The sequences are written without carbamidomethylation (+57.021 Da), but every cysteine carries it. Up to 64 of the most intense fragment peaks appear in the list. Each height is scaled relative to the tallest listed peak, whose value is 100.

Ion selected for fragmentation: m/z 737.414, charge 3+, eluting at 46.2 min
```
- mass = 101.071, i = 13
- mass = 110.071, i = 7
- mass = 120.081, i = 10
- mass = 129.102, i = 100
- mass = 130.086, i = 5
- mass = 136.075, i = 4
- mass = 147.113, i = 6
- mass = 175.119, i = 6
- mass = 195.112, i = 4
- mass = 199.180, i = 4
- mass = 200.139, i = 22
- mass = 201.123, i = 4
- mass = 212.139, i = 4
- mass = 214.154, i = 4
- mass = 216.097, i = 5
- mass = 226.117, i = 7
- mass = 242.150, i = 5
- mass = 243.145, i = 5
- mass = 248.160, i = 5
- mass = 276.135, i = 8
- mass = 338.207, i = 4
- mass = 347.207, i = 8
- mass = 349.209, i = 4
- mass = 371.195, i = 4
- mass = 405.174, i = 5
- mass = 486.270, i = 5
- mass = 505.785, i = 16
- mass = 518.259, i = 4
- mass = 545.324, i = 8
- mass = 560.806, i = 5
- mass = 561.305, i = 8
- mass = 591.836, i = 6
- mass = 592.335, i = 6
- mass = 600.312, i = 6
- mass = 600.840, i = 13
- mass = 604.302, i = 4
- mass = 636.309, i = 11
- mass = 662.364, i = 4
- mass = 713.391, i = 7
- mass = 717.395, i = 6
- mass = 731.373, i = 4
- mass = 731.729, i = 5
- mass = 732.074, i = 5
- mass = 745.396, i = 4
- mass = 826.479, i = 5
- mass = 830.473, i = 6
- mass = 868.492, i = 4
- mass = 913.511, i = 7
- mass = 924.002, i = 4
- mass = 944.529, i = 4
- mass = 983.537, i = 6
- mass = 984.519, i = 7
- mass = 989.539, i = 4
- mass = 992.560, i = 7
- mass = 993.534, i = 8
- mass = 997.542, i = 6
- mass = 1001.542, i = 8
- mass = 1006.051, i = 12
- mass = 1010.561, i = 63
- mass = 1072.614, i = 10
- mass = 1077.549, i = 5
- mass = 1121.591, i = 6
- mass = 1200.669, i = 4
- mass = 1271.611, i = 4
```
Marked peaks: 147.113 y1 +K, 248.160 y2 +T, 349.209 y3 +T, 486.270 y4 +H, 600.312 y5 +N, 713.391 y6 +L, 826.479 y7 +L, 913.511 y8 +S, 1010.561 y9 +P, 505.785 y9++, 868.492 y15++, 1006.051 y17++ +FQ, 200.139 b2 +AK, 347.207 b3 +F, 604.302 b5 +QE, 717.395 b6 +L, 830.473 b7 +L, 944.529 b8 +N, 1072.614 b9 +K, 1200.669 b10 +Q, 600.840 b10++, 129.102 y1-H2O, 130.086 y1-NH3, 992.560 y9-H2O, 993.534 y9-NH3, 1121.591 y10-NH3, 560.806 y10-H2O++, 561.305 y10-NH3++, 924.002 y16-NH3++, 997.542 y17-NH3++, 591.836 b10-H2O++, 592.335 b10-NH3++, 731.729 precursor-NH3+++, 201.123 internal-SL, 226.117 internal-QP, 243.145 internal-NK, 276.135 internal-FQ, 371.195 internal-QEL, 405.174 internal-FQE, 518.259 internal-FQEL, 662.364 internal-PSLLNH, 101.071 imm(Q), 110.071 imm(H), 120.081 imm(F)
Best candidate: AKFQELLNKQPSLLNHTTK (almost certain)
Modified residues: none
Theoretical neutral mass: 2209.2219 Da
Explained intensity: 82%
Bond coverage: 17 of 18
Protein match: T-complex protein 11 homolog (TCP11, Q8WWU5)
Protein positions: 228-246
Protein's organism: Homo sapiens
Residues whose order the peaks leave open: A1-K2

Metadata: The sample under study is from Homo sapiens. Recorded for this sample: material: ejaculated spermatozoa. The proteins had been digested by trypsin. MS2 fragmentation method: HCD.